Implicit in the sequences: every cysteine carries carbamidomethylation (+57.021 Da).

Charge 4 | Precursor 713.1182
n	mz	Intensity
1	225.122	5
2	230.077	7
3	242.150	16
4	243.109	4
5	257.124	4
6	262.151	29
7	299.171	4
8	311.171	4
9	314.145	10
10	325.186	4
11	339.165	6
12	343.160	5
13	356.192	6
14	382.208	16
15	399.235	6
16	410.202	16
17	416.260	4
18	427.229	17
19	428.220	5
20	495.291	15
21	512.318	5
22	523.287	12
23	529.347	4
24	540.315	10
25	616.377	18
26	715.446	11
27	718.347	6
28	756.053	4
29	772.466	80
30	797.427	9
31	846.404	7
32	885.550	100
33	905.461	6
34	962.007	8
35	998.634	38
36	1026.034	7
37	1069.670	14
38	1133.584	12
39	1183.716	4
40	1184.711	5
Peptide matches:
#1 LQNDLSQQLTDLREVLHQNLNDSR [fairly high]
Mods: none; Elemental formula: C118H197N39O43; Precursor error: +0.3 ppm; Intensity explained: 24%; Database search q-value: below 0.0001; Source protein: DNA recombination protein RmuC (rmuC, A0AAX1K0M4); Residues: 67-90; Species: Streptococcus mutans; Residues whose order the peaks leave open: L1-Q2, D4-L5, S6-Q7, T10-D11, L12-H17, N19-D22, S23-R24
Annotated peaks: b2-NH3 (225.122); b2 (242.150); y2 (262.151); b3-NH3 (339.165); int(NDL) (343.160); b3 (356.192); int(LRE) (399.235); y6 (718.347); y19³⁺ (756.053); y13²⁺ (797.427); y7 (846.404); y15²⁺ (905.461); y16²⁺ (962.007); y17²⁺ (1026.034); y19²⁺ (1133.584)
Another precursor seems to contribute: LGANAILGVSIAVAR (2+, m/z 712.93): y4 (416.260); b5 (427.229); y5 (529.347); b6 (540.315); y6 (616.377); y7 (715.446); y8 (772.466); y9 (885.550); y10 (998.634); y11 (1069.670); y12 (1183.716)

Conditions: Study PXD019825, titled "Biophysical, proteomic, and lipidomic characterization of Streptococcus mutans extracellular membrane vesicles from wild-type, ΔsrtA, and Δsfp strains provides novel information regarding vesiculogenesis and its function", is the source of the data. The specimen is from Streptococcus mutans serotype C. Conditions of this sample: material: cytoplasmic membrane; medium: Terleckyj defined medium; genotype: wild type. Enzyme used for proteolysis: trypsin. MS instrument: Q Exactive HF.